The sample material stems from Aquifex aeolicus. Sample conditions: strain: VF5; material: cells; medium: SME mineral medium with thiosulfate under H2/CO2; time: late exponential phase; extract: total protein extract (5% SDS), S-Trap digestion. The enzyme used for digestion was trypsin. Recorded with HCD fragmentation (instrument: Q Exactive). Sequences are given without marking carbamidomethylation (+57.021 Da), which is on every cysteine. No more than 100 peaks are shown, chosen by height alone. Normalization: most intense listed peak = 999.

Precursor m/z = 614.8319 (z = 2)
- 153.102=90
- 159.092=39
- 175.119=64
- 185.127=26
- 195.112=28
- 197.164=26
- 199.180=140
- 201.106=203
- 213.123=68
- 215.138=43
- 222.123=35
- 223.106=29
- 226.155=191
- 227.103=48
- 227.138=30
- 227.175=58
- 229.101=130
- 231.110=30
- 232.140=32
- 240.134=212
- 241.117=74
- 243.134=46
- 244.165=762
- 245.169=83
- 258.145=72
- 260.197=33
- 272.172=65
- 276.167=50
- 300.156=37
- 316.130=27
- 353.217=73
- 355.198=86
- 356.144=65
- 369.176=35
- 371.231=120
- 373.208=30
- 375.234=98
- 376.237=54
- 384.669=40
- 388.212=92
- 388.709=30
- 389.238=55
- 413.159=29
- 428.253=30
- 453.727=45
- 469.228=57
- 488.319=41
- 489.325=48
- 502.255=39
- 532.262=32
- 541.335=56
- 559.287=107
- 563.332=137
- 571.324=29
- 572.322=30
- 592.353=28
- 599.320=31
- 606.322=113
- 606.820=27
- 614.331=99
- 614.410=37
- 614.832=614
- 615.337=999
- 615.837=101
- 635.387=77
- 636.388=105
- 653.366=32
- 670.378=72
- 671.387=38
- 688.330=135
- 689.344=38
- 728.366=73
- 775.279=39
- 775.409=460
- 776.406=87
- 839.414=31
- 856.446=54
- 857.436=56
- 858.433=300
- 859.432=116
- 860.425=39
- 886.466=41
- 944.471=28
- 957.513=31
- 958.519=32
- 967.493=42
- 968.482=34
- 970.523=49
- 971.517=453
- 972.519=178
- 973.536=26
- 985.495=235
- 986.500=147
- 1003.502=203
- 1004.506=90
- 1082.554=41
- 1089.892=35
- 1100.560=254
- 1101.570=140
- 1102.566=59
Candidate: KELGIEWEPK [99%]
Formula: C57H89N13O17; Theoretical neutral mass: 1227.6499 Da; Precursor error: -0.6 ppm; Backbone bonds with an ion: 9 of 9; Order taken from the database: none
Annotated peaks:
y2: 244.165
prec²⁺: 614.832
y8: 971.517
y7: 858.433
y9: 1100.560
b8: 985.495
b2-H2O: 240.134
y2-H2O: 226.155
y8+i: 972.519
b8+i: 986.500
y9+i: 1101.570
y5: 688.330
b3: 371.231
y7+i: 859.432
prec-NH3²⁺: 606.322
y4: 559.287
y3-H2O: 355.198
y2+i: 245.169
b2-NH3: 241.117
b3-H2O: 353.217
b6: 670.378
b2: 258.145
y9+2i: 1102.566
b5: 541.335
b7: 856.446
internal EP: 227.103
internal EL: 243.134
internal EL-CO: 215.138
b8-H2O: 967.493
b9: 1082.554
imm W: 159.092
b6+i: 671.387
internal ELG: 300.156
b8-NH3: 968.482
y2-NH3: 227.138
b4: 428.253
y3: 373.208
prec-NH3²⁺+i: 606.820
internal EW: 316.130